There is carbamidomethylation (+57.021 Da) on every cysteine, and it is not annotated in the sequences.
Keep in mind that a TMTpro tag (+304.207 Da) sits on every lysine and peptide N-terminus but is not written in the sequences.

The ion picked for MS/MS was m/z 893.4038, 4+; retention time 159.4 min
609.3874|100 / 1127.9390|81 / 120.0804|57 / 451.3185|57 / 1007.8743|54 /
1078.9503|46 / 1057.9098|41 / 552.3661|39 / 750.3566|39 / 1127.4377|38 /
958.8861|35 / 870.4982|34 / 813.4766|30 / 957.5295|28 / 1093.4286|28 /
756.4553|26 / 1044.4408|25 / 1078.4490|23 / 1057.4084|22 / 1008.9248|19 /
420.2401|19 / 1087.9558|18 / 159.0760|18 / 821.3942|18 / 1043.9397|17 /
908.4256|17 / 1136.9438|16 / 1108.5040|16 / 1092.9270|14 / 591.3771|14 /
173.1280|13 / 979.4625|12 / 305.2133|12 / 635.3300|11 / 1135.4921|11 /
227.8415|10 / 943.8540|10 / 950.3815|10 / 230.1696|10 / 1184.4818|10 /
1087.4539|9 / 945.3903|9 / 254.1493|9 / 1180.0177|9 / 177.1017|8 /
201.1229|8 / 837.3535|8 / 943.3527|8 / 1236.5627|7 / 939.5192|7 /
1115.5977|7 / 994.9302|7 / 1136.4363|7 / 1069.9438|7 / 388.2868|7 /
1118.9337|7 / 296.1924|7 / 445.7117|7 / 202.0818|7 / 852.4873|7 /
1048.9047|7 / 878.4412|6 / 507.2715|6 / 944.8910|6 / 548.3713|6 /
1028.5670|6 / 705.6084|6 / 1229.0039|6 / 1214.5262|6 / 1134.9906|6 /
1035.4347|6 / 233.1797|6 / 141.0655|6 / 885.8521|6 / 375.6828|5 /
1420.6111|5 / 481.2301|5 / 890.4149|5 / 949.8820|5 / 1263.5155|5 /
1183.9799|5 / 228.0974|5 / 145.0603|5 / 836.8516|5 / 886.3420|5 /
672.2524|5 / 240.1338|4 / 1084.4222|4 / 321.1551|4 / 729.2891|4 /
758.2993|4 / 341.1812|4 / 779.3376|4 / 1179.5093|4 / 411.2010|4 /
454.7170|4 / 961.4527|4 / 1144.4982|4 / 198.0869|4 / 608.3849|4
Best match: DSQDASAEQS(+79.97)DHDDEVASLASASGGFGTK
ID confidence: 99%
Molecular formula: C131[13C]14H227N36[15N]4O62P; Calculated monoisotopic mass: 3569.5928 Da; Error: -1.9 ppm; Source protein: Enhancer of mRNA-decapping protein 4 (EDC4, Q6P2E9); Position in protein: 870-898; Protein's organism: Homo sapiens
Labelled peaks: 120.0804 is imm(F); 141.0655 is int AS-H2O; 145.0603 is int SG; 159.0760 is int AS; 173.1280 is int SL-CO; 201.1229 is int SL; 202.0818 is int SGG; 296.1924 is y3-H2O^2; 305.2133 is tag ion; 420.2401 is b1; 451.3185 is y1; 507.2715 is b2; 552.3661 is y2; 591.3771 is y3-H2O; 609.3874 is y3; 635.3300 is b3; 750.3566 is b4; 756.4553 is y4; 779.3376 is b12-H3PO4^2; 813.4766 is y5; 821.3942 is b5; 836.8516 is b13-H3PO4^2; 837.3535 is b13-H3PO4^2+i; 852.4873 is y6-H2O; 870.4982 is y6; 890.4149 is b6-H2O; 908.4256 is b6; 939.5192 is y7-H2O; 943.3527 is b14^2; 943.8540 is b14^2+i; 957.5295 is y7; 958.8861 is b15-H3PO4^2; 961.4527 is b7-H2O; 979.4625 is b7; 1007.8743 is b15^2; 1028.5670 is y8; 1043.9397 is b17-H3PO4^2; 1044.4408 is b17-H3PO4^2+i; 1048.9047 is b16-NH3^2; 1057.4084 is b16^2; 1057.9098 is b16^2+i; 1084.4222 is b17-NH3^2; 1087.4539 is b18-H3PO4^2; 1087.9558 is b18-H3PO4^2+i; 1092.9270 is b17^2; 1093.4286 is b17^2+i; 1108.5040 is b8; 1115.5977 is y9; 1127.4377 is b18-H2O^2; 1127.9390 is b18-NH3^2; 1136.4363 is b18^2; 1136.9438 is b18^2+i; 1179.5093 is b20-H3PO4^2; 1180.0177 is b20-H3PO4^2+i; 1183.9799 is b19-H2O^2; 1184.4818 is b19-NH3^2; 1236.5627 is b9; 1263.5155 is b21-NH3^2; 1420.6111 is b11-H3PO4

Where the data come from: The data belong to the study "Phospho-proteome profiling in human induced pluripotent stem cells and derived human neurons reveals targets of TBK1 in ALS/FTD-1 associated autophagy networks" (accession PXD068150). Sample organism: Homo sapiens. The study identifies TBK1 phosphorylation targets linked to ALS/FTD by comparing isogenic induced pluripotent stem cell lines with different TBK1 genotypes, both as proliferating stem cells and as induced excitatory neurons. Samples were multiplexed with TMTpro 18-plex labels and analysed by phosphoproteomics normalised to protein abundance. Sample conditions: method: TMTpro 18-plex, Orbitrap HCD MS2. Proteolysis: trypsin. The technique used to fragment the peptides was HCD.